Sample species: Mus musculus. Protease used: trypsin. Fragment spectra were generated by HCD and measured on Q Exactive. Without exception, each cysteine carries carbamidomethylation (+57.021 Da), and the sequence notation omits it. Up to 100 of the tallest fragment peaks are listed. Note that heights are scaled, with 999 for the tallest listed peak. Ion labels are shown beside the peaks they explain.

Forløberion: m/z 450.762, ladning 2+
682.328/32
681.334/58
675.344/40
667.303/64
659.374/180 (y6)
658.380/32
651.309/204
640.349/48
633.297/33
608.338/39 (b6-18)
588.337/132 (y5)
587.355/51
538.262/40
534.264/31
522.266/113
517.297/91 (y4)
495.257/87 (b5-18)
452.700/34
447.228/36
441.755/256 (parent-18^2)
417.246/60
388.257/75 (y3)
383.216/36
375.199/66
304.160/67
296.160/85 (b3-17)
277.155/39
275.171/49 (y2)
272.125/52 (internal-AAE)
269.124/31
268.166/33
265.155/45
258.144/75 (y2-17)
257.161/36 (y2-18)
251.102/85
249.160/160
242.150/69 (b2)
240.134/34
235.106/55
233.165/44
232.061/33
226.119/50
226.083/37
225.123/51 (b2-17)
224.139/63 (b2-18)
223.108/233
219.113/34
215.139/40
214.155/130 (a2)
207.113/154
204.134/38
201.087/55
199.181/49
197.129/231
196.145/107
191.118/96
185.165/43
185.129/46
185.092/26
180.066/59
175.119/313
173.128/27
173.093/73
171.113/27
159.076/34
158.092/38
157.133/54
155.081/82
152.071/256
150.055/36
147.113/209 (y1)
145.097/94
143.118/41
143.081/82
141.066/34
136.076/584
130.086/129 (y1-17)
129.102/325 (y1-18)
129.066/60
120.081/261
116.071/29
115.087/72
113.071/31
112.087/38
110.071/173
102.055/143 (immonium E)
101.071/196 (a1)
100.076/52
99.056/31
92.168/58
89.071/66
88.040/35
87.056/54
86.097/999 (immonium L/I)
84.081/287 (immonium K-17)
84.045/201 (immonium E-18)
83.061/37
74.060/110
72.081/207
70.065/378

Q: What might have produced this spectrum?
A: QLAAELQK
P(correct): 99%

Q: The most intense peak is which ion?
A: That peak, m/z 86.097, is immonium L/I: the immonium ion of leucine or isoleucine.

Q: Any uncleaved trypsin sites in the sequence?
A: Zero.

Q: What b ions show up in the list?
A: b2.

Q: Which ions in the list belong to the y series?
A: y1, y2, y3, y4, y5 and y6.